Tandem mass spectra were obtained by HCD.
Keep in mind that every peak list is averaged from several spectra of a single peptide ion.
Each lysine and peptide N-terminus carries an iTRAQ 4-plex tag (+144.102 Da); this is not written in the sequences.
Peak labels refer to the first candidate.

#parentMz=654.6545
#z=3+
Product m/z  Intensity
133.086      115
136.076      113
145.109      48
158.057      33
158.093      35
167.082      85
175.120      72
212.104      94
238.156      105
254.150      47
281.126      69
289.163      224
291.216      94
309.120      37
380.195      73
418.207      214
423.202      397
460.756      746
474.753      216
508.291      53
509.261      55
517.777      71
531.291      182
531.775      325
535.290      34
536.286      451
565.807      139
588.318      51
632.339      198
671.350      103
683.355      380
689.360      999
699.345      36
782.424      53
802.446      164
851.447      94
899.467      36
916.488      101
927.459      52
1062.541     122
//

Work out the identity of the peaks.
175.12 [y1+], 289.16 [y3+], 418.21 [y4+], 531.29 [y5+], 632.34 [y6+], 689.36 [y7+], 802.45 [y8+], 916.49 [y9+], 423.20 [b2+], 536.29 [b3+], 683.36 [b4+], 782.42 [b5+], 158.09 [y1-NH3+], 671.35 [y7-H2O+], 899.47 [y9-NH3+], 851.45 [b6-H3PO4+], 1062.54 [b8-H3PO4+], 508.29 [a3+], 212.10 [int(PN)], 136.08 [Imm-Y], 145.11 [intact tag]

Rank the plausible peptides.
YDIFVS[Phospho]PNIGTIEGGR
Reliability: secure, 99%

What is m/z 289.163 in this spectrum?
m/z 289.163 is due to y3+, that is, the last 3 residues (GGR), charge 1+.

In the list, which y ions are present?
y1, y3, y4, y5, y6, y7, y8 and y9.

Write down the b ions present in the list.
b2, b3, b4 and b5.